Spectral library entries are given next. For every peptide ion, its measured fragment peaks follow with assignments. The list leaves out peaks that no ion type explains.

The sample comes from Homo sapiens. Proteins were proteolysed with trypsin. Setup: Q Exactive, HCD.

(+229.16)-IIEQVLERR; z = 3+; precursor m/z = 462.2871
Mz 166.113, y 35, id y2 2+
Mz 175.119, y 87, id y1
Mz 230.170, y 100, id cleaved tag
Mz 314.194, y 25, id y2-NH3
Mz 315.259, y 34, id a1
Mz 331.219, y 22, id y2
Mz 343.254, y 81, id b1
Mz 443.235, y 31, id y3-NH3
Mz 456.338, y 83, id b2
Mz 556.320, y 52, id y4-NH3
Mz 557.385, y 20, id a3
Mz 573.346, y 16, id y4
Mz 585.380, y 82, id b3
Mz 655.390, y 26, id y5-NH3
Mz 685.443, y 19, id a4
Mz 713.438, y 58, id b4
Mz 783.448, y 16, id y6-NH3
Mz 912.489, y 17, id y7-NH3
Match confidence: near certain, 99%

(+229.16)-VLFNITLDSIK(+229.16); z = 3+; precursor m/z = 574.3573
Mz 120.081, y 20, id immonium F
Mz 173.129, y 3, id internal SI-CO
Mz 183.113, y 2, id internal SI-H2O
Mz 187.144, y 18, id internal IT-CO
Mz 197.129, y 3, id internal IT-H2O
Mz 201.124, y 3, id internal SI
Mz 203.066, y 1, id internal DS
Mz 215.139, y 7, id internal IT
Mz 229.119, y 3, id internal LD
Mz 230.171, y 36, id cleaved tag
Mz 262.119, y 4, id internal FN
Mz 301.244, y 9, id a1
Mz 329.239, y 29, id b1
Mz 330.166, y 2, id internal TLD
Mz 376.276, y 74, id y1
Mz 414.328, y 3, id a2
Mz 442.323, y 53, id b2
Mz 489.360, y 19, id y2
Mz 558.382, y 2, id y3-H2O
Mz 561.397, y 6, id a3
Mz 576.393, y 37, id y3
Mz 589.392, y 47, id b3
Mz 673.409, y 5, id y4-H2O
Mz 675.440, y 10, id a4
Mz 691.420, y 34, id y4
Mz 703.435, y 100, id b4
Mz 786.497, y 2, id y5-H2O
Mz 788.523, y 7, id a5
Mz 804.505, y 12, id y5
Mz 816.519, y 14, id b5
Mz 899.558, y 13, id b6-H2O
Mz 905.551, y 6, id y6
Mz 917.567, y 8, id b6
Match confidence: near certain, 99%

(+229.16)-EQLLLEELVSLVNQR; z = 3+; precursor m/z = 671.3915
Mz 158.093, y 2, id y1-NH3
Mz 173.129, y 5, id internal SL-CO
Mz 175.119, y 17, id y1
Mz 185.165, y 3, id internal LV-CO
Mz 201.124, y 3, id internal SL
Mz 213.160, y 2, id internal LV
Mz 215.139, y 17, id internal LE-CO
Mz 230.170, y 13, id cleaved tag
Mz 231.098, y 2, id internal EE-CO
Mz 241.082, y 10, id internal EE-H2O
Mz 242.150, y 3, id internal QL
Mz 243.110, y 5, id internal NQ
Mz 243.134, y 20, id internal LE
Mz 259.093, y 11, id internal EE
Mz 282.181, y 6, id internal LVS-H2O
Mz 286.151, y 8, id y2-NH3
Mz 300.193, y 3, id internal LVS
Mz 303.178, y 7, id y2
Mz 331.219, y 2, id a1
Mz 359.213, y 8, id b1
Mz 372.177, y 6, id internal LEE
Mz 400.193, y 11, id y3-NH3
Mz 417.220, y 16, id y3
Mz 487.272, y 35, id b2
Mz 499.261, y 3, id y4-NH3
Mz 516.289, y 30, id y4
Mz 572.362, y 10, id a3
Mz 600.356, y 69, id b3
Mz 629.374, y 18, id y5
Mz 685.445, y 7, id a4
Mz 699.379, y 5, id y6-NH3
Mz 713.441, y 100, id b4
Mz 716.405, y 59, id y6
Mz 797.461, y 2, id y7-H2O
Mz 798.525, y 3, id a5
Mz 815.473, y 29, id y7
Mz 826.524, y 36, id b5
Mz 928.556, y 10, id y8
Mz 955.565, y 30, id b6
Mz 1057.604, y 8, id y9
Mz 1084.610, y 38, id b7
Mz 1168.633, y 2, id y10-H2O
Mz 1197.688, y 3, id b8
Match confidence: near certain, 99%

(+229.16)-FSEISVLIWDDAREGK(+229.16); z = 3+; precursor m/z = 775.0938
Mz 120.081, y 12, id immonium F
Mz 159.092, y 15, id immonium W
Mz 183.113, y 2, id internal IS-H2O
Mz 201.123, y 2, id internal IS
Mz 217.082, y 6, id internal SE
Mz 230.170, y 89, id cleaved tag
Mz 282.180, y 2, id internal ISV-H2O
Mz 300.193, y 3, id internal ISV
Mz 330.167, y 3, id internal SEI
Mz 349.244, y 16, id a1
Mz 351.211, y 8, id y4-NH3 2+
Mz 359.724, y 3, id y4 2+
Mz 376.276, y 25, id y1
Mz 377.239, y 20, id b1
Mz 395.243, y 100, id y5 2+
Mz 417.198, y 2, id internal SEIS
Mz 433.297, y 23, id y2
Mz 436.276, y 3, id a2
Mz 452.756, y 39, id y6 2+
Mz 464.271, y 14, id b2
Mz 544.331, y 6, id y3-H2O
Mz 562.342, y 19, id y3
Mz 565.319, y 12, id a3
Mz 575.305, y 3, id b3-H2O
Mz 593.314, y 39, id b3
Mz 603.310, y 4, id y8 2+
Mz 678.405, y 2, id a4
Mz 701.417, y 3, id y4-NH3
Mz 706.396, y 25, id b4
Mz 716.395, y 3, id y10 2+
Mz 765.433, y 6, id a5
Mz 772.454, y 6, id y5-NH3
Mz 789.478, y 24, id y5
Mz 793.429, y 39, id b5
Mz 809.444, y 8, id y12 2+
Mz 864.504, y 6, id a6
Mz 865.990, y 3, id y13 2+
Mz 874.486, y 14, id b6-H2O
Mz 887.479, y 3, id y6-NH3
Mz 892.500, y 34, id b6
Mz 904.510, y 11, id y6
Mz 930.504, y 2, id y14 2+
Mz 974.023, y 7, id y15 2+
Mz 977.589, y 2, id a7
Mz 1002.508, y 8, id y7-NH3
Mz 1005.584, y 28, id b7
Mz 1019.533, y 8, id y7
Mz 1118.664, y 14, id b8
Mz 1188.586, y 5, id y8-NH3
Mz 1205.614, y 21, id y8
Mz 1318.701, y 13, id y9
Mz 1419.781, y 6, id b10
Mz 1431.788, y 8, id y10
Mz 1534.791, y 2, id b11
Mz 1535.806, y 3, id b11 isotope
Mz 1617.888, y 7, id y12
Match confidence: near certain, 99%

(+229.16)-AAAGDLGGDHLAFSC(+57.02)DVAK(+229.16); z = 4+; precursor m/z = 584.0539
Mz 120.081, y 11, id immonium F
Mz 133.043, y 5, id immonium C(cam)
Mz 143.118, y 5, id internal LG-CO
Mz 171.112, y 1, id internal LG
Mz 230.059, y 2, id internal SC(+57.02)-H2O
Mz 230.170, y 30, id cleaved tag
Mz 248.070, y 1, id internal SC(+57.02)
Mz 251.150, y 3, id internal HL
Mz 276.065, y 5, id internal C(+57.02)D
Mz 301.207, y 6, id b1
Mz 310.115, y 3, id internal GDH
Mz 363.097, y 3, id internal SC(+57.02)D
Mz 367.136, y 1, id internal GGDH
Mz 372.244, y 6, id b2
Mz 376.275, y 51, id y1
Mz 430.285, y 1, id y2-NH3
Mz 437.213, y 1, id internal DHLA
Mz 443.282, y 4, id b3
Mz 447.313, y 100, id y2
Mz 500.304, y 4, id b4
Mz 538.770, y 4, id b10-H2O 2+
Mz 546.381, y 11, id y3
Mz 547.775, y 55, id b10 2+
Mz 595.312, y 3, id b11-H2O 2+
Mz 604.317, y 20, id b11 2+
Mz 615.330, y 40, id b5
Mz 630.831, y 3, id b12-H2O 2+
Mz 639.835, y 34, id b12 2+
Mz 661.406, y 7, id y4
Mz 713.367, y 5, id b13 2+
Mz 728.414, y 4, id b6
Mz 747.882, y 6, id b14-H2O 2+
Mz 785.433, y 2, id b7
Mz 842.456, y 2, id b8
Mz 894.412, y 5, id b16 2+
Mz 957.483, y 35, id b9
Mz 1094.544, y 3, id b10
Match confidence: near certain, 99%